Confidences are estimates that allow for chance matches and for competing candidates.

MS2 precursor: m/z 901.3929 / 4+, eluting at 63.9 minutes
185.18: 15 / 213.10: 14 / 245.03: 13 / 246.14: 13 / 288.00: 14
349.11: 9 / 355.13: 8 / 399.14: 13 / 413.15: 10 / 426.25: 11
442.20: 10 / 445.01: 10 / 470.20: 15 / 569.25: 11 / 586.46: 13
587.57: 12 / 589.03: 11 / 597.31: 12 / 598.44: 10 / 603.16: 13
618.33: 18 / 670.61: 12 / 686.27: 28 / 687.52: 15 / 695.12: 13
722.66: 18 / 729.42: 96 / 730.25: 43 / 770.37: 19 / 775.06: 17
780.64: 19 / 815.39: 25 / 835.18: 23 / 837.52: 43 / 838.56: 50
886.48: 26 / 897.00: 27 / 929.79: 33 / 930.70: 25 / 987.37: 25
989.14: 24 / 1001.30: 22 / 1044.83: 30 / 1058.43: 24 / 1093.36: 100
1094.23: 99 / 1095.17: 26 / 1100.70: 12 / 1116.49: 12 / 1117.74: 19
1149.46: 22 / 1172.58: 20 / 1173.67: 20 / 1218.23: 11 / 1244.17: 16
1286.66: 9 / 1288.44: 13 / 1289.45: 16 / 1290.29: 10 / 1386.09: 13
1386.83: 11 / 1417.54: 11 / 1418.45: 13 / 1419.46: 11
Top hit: HSTSGTDEGEDGDEPDDGSN[Deamidated]DVVDLLPRTEISDK (more likely than not); else HSTSGTDEGEDGDEPDDGSNDVVDLLPRTEISDK as its M+1 isotope (less likely)
The 1 Da shift has two readings: isotope or deamidation.
Neutral mass: 3601.542 Da
Assignments, assuming the first: [(245.03, "y2-NH3"), (349.11, "y3"), (413.15, "b4"), (442.20, "a5"), (470.20, "b5"), (586.46, "y10++"), (686.27, "b7"), (729.42, "y20+++"), (815.39, "b8 or b16++"), (897.00, "parent-H2O++++"), (929.79, "y17++"), (987.37, "y18++"), (1001.30, "b10"), (1044.83, "y19++"), (1058.43, "y9"), (1093.36, "y31+++ or y20++"), (1116.49, "b11"), (1244.17, "y23++"), (1286.66, "y11"), (1288.44, "b13"), (1417.54, "b14")]

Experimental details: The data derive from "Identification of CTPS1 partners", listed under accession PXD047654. Taxonomy: Homo sapiens. Experimental condition: strain: HEK293T; material: cells; extract: GFP-Trap immunoprecipitate, on-bead tryptic digest. Cleavage enzyme: trypsin. Instrument used: Orbitrap Fusion. Fragmentation used: HCD. The fragment scans are low resolution (about ±0.5 m/z).